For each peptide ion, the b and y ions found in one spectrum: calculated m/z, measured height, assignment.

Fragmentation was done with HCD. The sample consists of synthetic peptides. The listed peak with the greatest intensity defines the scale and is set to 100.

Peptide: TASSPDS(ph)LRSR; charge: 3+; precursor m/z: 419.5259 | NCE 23
173.092	53	b2
175.119	3	y1
260.124	3	b3
349.671	4	y5++
455.711	23	y7++
499.227	11	y8++
542.743	100	y9++
578.261	19	y10++
698.335	1	y5
910.414	2	y7

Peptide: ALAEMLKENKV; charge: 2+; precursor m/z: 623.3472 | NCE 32
118.086	4	y1
185.128	100	b2
246.181	12	y2
256.166	28	b3
360.224	11	y3
385.208	22	b4
431.247	6	y7++
489.267	10	y4
495.768	11	y8++
516.249	12	b5
531.287	27	y9++
564.808	13	b10++
617.362	31	y5
730.446	31	y6
861.486	37	y7
990.529	25	y8
1061.566	73	y9

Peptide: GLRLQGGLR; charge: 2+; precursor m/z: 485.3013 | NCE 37
171.113	49	b2
175.119	97	y1
288.203	5	y2
327.214	34	b3
341.703	2	b7++
345.224	6	y3
400.248	9	y7++
402.246	50	y4
440.298	7	b4
456.791	2	y8++
530.305	67	y5
568.357	15	b5
625.378	15	b6
643.389	100	y6
682.399	69	b7
795.484	27	b8

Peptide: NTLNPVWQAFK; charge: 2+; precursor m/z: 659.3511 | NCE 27
147.113	4	y1
216.098	44	b2
294.181	5	y2
329.182	20	b3
365.218	6	y3
438.242	13	y7++
443.225	14	b4
493.277	8	y4
495.264	4	y8++
679.356	17	y5
778.425	4	y6
875.477	100	y7
989.520	54	y8
1102.604	22	y9

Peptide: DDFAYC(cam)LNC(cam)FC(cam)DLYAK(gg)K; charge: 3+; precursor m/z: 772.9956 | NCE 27
147.113	18	y1
231.061	47	b2
378.130	85	b3
389.251	28	y2
449.167	48	b4
460.288	45	y3
506.250	3	y7++
579.784	3	y8++
612.230	9	b5
623.351	50	y4
659.800	13	y9++
716.821	20	y10++
736.435	22	y5
851.462	33	y6
853.378	80	y12++
934.910	100	y13++
970.429	63	y14++
1011.493	46	y7
1043.963	20	y15++
1158.561	31	y8
1318.592	27	y9
1432.635	31	y10
1545.719	15	y11